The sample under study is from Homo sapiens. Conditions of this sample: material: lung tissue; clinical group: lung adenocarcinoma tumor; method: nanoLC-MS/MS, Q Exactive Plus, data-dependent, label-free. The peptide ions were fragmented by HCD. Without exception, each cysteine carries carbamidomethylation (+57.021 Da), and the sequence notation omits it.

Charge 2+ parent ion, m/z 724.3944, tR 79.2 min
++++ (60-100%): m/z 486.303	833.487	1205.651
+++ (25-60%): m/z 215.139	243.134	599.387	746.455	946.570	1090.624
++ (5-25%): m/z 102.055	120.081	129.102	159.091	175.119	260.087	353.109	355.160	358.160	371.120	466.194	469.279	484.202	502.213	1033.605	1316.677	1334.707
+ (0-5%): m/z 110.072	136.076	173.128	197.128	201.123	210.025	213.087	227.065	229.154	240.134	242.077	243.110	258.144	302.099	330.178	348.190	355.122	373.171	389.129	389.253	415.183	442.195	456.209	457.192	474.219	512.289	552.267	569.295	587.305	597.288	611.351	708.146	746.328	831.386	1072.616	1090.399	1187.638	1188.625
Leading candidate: IEN[Deamidated]GSLSFLPTLR (0.99)
Elemental formula: C65H106N16O21
Theoretical neutral mass: 1446.7718 Da
Precursor mass error: +1.7 ppm
Backbone bonds with an ion: 10 of 12
From protein: Biglycan (BGN, P21810)
Protein positions: 268-280
Residues whose order the peaks leave open: I1-E2, T11-L12
Annotation: imm. E at 102.055; imm. F at 120.081; internal-SL-CO at 173.128; y1+ at 175.119; internal-SL at 201.123; a2+ at 215.139; internal-GSL-H2O at 240.134; internal-N[Deamidated]GS-H2O at 242.077; b2+ at 243.134; internal-GSL at 258.144; internal-N[Deamidated]GS at 260.087; internal-EN[Deamidated]G at 302.099; internal-LSF-H2O at 330.178; internal-LSF at 348.190; b3+ at 358.160; internal-N[Deamidated]GSL at 373.171; internal-EN[Deamidated]GS at 389.129; y3+ at 389.253; b4+ at 415.183; y4-NH3+ at 469.279; a5+ at 474.219; b5-H2O+ at 484.202; y4+ at 486.303; b5+ at 502.213; b6-H2O+ at 597.288; y5+ at 599.387; y6+ at 746.455; b8-H2O+ at 831.386; y7+ at 833.487; y8+ at 946.570; y9+ at 1033.605; y10-H2O+ at 1072.616; y10+ at 1090.624; y11-H2O+ at 1187.638; y11-NH3+ at 1188.625; y11+ at 1205.651; y12-H2O+ at 1316.677